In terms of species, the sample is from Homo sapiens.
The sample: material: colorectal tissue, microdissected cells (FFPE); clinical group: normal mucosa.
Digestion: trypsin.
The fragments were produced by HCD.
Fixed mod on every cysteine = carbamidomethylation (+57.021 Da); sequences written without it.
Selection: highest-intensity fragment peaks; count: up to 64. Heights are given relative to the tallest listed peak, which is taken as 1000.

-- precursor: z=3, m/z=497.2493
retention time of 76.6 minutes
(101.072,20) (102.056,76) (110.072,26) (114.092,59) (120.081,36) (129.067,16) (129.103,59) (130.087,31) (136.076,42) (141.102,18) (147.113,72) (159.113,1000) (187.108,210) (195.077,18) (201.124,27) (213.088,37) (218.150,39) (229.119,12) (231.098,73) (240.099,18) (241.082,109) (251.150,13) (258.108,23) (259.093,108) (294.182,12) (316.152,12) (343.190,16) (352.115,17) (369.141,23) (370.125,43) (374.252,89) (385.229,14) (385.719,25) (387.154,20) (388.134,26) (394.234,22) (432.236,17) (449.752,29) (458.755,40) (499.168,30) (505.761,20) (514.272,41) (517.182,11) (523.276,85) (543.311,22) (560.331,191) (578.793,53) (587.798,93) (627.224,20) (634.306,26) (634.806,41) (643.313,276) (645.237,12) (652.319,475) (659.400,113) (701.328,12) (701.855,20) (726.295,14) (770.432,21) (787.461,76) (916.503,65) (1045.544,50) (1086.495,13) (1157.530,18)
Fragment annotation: 147.113: y1 | 218.150: y2 | 374.252: y3 | 560.331: y4 | 659.400: y5 | 787.461: y6 | 394.234: y6++ | 916.503: y7 | 458.755: y7++ | 1045.544: y8 | 523.276: y8++ | 587.798: y9++ | 652.319: y10++ | 701.855: y11++ | 187.108: b2 | 316.152: b3 | 129.103: y1-H2O | 130.087: y1-NH3 | 201.124: y2-NH3 | 770.432: y6-NH3 | 385.719: y6-NH3++ | 449.752: y7-H2O++ | 514.272: y8-H2O++ | 578.793: y9-H2O++ | 643.313: y10-H2O++ | 159.113: a2 | 229.119: int VE | 231.098: int EE-CO | 240.099: int EQ-H2O | 241.082: int EE-H2O | 258.108: int EQ | 259.093: int EE | 343.190: int WR | 369.141: int EEQ-H2O | 370.125: int EEE-H2O | 387.154: int EEQ | 388.134: int EEE | 517.182: int EEEE | 101.072: imm(Q) | 102.056: imm(E)
Proposed sequence: SVEEEEQVWRAK
Estimated probability: 99%
Modifications: none; Chemical formula: C64H100N18O23; Intensity explained: 87%; From protein: Ribosome-binding protein 1 (RRBP1, Q9P2E9); Position in protein: 1148-1159; Organism: Homo sapiens; Precursor neutral mass: 1488.726 Da